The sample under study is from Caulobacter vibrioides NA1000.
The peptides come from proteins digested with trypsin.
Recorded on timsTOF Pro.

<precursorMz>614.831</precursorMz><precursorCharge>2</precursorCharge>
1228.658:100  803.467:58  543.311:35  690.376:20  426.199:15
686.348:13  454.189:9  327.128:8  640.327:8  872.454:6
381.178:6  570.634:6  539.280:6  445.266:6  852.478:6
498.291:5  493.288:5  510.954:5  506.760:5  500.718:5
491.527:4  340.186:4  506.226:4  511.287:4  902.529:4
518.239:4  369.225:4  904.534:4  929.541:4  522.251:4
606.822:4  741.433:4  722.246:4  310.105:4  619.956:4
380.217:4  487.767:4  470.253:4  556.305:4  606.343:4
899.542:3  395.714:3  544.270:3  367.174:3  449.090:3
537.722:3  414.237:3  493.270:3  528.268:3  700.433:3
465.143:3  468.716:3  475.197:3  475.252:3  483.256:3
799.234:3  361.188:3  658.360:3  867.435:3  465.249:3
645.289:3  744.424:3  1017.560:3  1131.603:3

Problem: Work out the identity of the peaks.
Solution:
mz,ion
543.311,y5+
690.376,y6+
803.467,y7+
902.529,y8+
1017.560,y9+
1131.603,y10+
327.128,b3+
426.199,b4+
539.280,b5+
686.348,b6+
310.105,b3-NH3+
522.251,b5-NH3+
511.287,a5+
1228.658,p+
340.186,internal PLE
475.252,internal DVIF

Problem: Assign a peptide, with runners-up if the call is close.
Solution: PNDVIFPLEGK, probability 0.99

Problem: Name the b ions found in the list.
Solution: b3, b4, b5 and b6.

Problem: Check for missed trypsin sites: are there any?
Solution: Zero.

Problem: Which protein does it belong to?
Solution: GDP-L-fucose synthase (fcl, A0A0H3C5H3), residues 10 to 20.

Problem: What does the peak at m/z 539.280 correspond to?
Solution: m/z 539.280 is b5+: the first 5 residues (PNDVI), charge 1+.